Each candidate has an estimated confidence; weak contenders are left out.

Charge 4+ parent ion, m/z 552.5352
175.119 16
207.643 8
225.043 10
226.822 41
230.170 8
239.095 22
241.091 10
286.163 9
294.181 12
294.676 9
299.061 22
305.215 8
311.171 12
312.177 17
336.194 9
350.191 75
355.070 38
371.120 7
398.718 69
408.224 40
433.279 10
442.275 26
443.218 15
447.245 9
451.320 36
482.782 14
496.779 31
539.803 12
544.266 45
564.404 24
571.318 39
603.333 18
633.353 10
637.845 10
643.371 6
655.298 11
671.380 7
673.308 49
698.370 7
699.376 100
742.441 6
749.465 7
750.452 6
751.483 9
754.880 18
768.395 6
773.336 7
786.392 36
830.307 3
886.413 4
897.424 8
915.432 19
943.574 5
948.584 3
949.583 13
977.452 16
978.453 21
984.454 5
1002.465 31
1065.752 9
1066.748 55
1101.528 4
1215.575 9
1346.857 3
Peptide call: (+304.21)-HEQPPVNVSELETMHR
Certainty: 99%
Calculated mass: 2206.1125 Da; Precursor mass error: -0.4 ppm; Intensity explained: 61%; Residues the ladder does not order: none
Marked peaks:
ion	m/z
b3	699.376
b3++	350.191
b4++	398.718
y5	673.308
y4	544.266
int(PPVN)	408.224
b2	571.318
y6	786.392
b6++	496.779
y8	1002.465
b1	442.275
y7	915.432
b8++	603.333
y13++	754.880
y2	312.177
y1	175.119
y3	443.218
int(PPV)	294.181
int(PVN)	311.171
y5-H2O	655.298
b9-H2O++	637.845
y10	1215.575
b2++	286.163
b5++	447.245
whole tag	305.215
y7-H2O	897.424
a3	671.380
y8-H2O	984.454
y9	1101.528

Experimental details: The digestion used trypsin. Acquisition instrument: Orbitrap Fusion Lumos.